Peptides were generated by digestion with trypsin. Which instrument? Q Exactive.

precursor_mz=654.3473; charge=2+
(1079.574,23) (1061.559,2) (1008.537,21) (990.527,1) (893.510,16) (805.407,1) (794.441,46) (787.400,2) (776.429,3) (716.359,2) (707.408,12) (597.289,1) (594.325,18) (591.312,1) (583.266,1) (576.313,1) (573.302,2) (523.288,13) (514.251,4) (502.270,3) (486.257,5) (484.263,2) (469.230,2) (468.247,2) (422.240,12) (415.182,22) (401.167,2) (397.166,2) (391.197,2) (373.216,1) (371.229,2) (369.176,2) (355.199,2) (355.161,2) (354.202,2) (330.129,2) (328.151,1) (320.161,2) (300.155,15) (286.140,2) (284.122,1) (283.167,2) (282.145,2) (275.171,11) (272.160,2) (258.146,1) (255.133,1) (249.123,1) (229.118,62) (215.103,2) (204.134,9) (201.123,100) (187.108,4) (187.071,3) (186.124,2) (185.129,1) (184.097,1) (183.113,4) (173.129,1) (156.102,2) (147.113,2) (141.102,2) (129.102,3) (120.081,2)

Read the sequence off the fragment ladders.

Charge 2+ and m/z 654.3473 put the neutral mass of the precursor at 1306.680 Da.

The y series is read from the C-terminus and starts from water plus a proton (19.018):
y1 147.113: +128.095 = K
y2 204.134: +57.021 = G
y3 275.171: +71.037 = A
y4 422.240: +147.069 = F
y5 523.288: +101.048 = T
y6 594.325: +71.037 = A
y7 707.408: +113.083 = L/I
y8 794.441: +87.033 = S
y9 893.510: +99.069 = V
y10 1008.537: +115.027 = D
y11 1079.574: +71.037 = A
From the last y ion up to MH+: 228.11 = tentatively D + L/I, or E + V, order unknown

Beginning at a proton (1.007), read the b ions from the N-terminus:
b2 229.118: +228.111 = tentatively D + L/I, or E + V, or M + P, order unknown
b3 300.155: +71.037 = A
b4 415.182: +115.027 = D
b5 514.251: +99.069 = V

Result: [gap 228.111]ADVSLATFAGK, incomplete where a mass is shown. L is written for L/I.

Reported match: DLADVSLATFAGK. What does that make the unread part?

- DL: calculated 228.111, observed 228.111
Total: 1306.677 Da calculated, 1306.680 Da from the precursor.

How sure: 99%
Ions assigned: y1 147.113, y2 204.134, y3 275.171, y4 422.240, y5 523.288, y6 594.325, y7 707.408, y8 794.441, y9 893.510, y10 1008.537, y11 1079.574, b2 229.118, b3 300.155, b4 415.182, b5 514.251, y1-H2O 129.102, y2-H2O 186.124, y2-NH3 187.108, y3-NH3 258.146, y6-H2O 576.313, y8-H2O 776.429, y10-H2O 990.527, y11-H2O 1061.559, b3-H2O 282.145, a2 201.123, a3 272.160, a5 486.257, internal-LA 185.129, internal-AD 187.071, internal-DV 215.103, internal-TF 249.123, internal-ADV 286.140, internal-ATF 320.161, internal-VSLA 371.229, internal-ATFA 391.197, F immonium 120.081